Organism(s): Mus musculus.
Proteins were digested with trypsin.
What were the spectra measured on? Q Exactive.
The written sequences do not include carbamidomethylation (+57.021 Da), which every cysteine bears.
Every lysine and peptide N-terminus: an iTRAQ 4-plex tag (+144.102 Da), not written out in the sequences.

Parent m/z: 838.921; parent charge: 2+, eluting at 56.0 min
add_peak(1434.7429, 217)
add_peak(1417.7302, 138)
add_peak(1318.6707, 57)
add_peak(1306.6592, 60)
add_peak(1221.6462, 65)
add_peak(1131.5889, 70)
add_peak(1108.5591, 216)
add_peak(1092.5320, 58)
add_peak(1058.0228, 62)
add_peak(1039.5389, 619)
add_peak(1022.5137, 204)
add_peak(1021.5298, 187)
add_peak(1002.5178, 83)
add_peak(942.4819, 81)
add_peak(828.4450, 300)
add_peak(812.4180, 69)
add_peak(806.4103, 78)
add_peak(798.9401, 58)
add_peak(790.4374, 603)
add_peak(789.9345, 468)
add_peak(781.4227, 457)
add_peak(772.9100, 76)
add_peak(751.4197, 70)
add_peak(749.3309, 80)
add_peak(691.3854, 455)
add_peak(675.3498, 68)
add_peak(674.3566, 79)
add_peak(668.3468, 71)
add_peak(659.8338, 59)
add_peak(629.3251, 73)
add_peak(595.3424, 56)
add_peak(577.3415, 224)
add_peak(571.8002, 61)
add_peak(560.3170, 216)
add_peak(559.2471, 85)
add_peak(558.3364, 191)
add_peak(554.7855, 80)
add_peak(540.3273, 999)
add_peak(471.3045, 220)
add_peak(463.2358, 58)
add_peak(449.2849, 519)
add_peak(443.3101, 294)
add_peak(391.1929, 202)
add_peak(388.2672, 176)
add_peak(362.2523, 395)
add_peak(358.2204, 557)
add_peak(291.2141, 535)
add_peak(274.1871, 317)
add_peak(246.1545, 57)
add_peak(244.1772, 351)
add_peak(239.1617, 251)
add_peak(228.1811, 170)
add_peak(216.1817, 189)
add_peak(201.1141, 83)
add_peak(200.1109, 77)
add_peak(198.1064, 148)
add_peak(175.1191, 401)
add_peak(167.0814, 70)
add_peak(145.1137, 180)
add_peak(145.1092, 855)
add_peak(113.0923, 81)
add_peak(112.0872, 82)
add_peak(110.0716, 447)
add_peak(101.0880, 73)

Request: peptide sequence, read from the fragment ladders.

Neutral mass 1675.827 Da (precursor m/z 838.921, 2+).

In the y series, reading runs from the C-terminus and begins at water plus a proton (19.018):
y1 291.2141: +272.1963 = K(+144.10)
y2 362.2523: +71.0382 = A
y3 449.2849: +87.0326 = S
y4 577.3415: +128.0566 = Q
y5 691.3854: +114.0439 = N
y6 828.4450: +137.0596 = H
y7 942.4819: +114.0369 = N
y8 1039.5389: +97.0570 = P
Going from the last y ion to the whole peptide (MH+): 637.30 = an unresolved gap

b series, reading in from the N-terminus, initial value a proton (1.007):
b1 244.1772: +243.1699 = V with the terminal +144.10
b2 358.2204: +114.0432 = N
b3 471.3045: +113.0841 = L/I

Across the two ladders, b 471.3045 to the complement of y 1039.5389: 167.00 = S(+79.97)

Peptide match VNLS(ph)PNHNQSAK; calc. mass 1675.829 Da. The mass differences alone cannot distinguish L from I.

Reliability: confident
Peak annotations:
- y1, 291.2141
- y2, 362.2523
- y3, 449.2849
- y4, 577.3415
- y5, 691.3854
- y6, 828.4450
- y7, 942.4819
- y8, 1039.5389
- b1, 244.1772
- b2, 358.2204
- b3, 471.3045
- y1-NH3, 274.1871
- y4-NH3, 560.3170
- y5-NH3, 674.3566
- y7-NH3^2+, 463.2358
- y8-H2O, 1021.5298
- y8-NH3, 1022.5137
- y9-H3PO4, 1108.5591
- y9-H3PO4^2+, 554.7855
- y10-H3PO4, 1221.6462
- y11-H3PO4^2+, 668.3468
- b4-H3PO4, 540.3273
- b6-H3PO4, 751.4197
- b8-H3PO4, 1002.5178
- a1, 216.1817
- a3, 443.3101
- precursor-H3PO4^2+, 789.9345
- Imm-H, 110.0716
- tag ion, 145.1092
- precursor-H3PO4^2+ 13C, 790.4374